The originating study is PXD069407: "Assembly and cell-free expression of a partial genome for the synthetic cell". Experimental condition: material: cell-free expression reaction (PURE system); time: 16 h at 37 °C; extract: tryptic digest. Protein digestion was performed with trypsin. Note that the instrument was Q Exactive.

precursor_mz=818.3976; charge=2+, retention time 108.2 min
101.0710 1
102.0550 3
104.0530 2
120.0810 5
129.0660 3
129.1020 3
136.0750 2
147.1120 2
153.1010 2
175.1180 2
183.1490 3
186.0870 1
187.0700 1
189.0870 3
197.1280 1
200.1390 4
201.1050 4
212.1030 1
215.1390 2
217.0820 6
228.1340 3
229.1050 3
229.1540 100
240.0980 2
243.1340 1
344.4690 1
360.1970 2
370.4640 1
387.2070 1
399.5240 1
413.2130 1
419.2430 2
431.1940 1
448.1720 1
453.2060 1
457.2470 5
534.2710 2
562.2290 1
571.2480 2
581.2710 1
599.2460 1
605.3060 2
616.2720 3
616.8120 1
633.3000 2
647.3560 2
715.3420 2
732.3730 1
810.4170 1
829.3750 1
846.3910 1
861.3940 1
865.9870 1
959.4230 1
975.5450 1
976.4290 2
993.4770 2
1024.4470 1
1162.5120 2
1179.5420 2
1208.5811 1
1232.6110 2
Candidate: NLGQGYVNFGEPMPL, probability 99%
Modifications: none
Monoisotopic mass: 1634.7763 Da
Mass error: +2.7 ppm
Matched intensity: 67%
Protein match: Glycerol-3-phosphate acyltransferase (plsB, P58130)
Residues: 461-475
Cleavage: one end was not made by the enzyme
Order taken from the database: N1-L2, G3-Q4, G5-Y6, N8-F9, G10-E11, P14-L15
Ions assigned: y2 = 229.1540, y4 = 457.2470, immonium F = 120.0810, a2 = 200.1390, b2 = 228.1340, immonium E = 102.0550, b6-17 = 616.2720, b11 = 1179.5420, immonium Y = 136.0750, b11-17 = 1162.5120, b6 = 633.3000, immonium M = 104.0530, y3 = 360.1970, b9 = 993.4770, b7-17 = 715.3420, a6 = 605.3060, b4 = 413.2130, b5-17 = 453.2060, GQ internal = 186.0870, immonium Q = 101.0710, b8-17 = 829.3750, FGEP internal = 431.1940, b7 = 732.3730, GE internal = 187.0700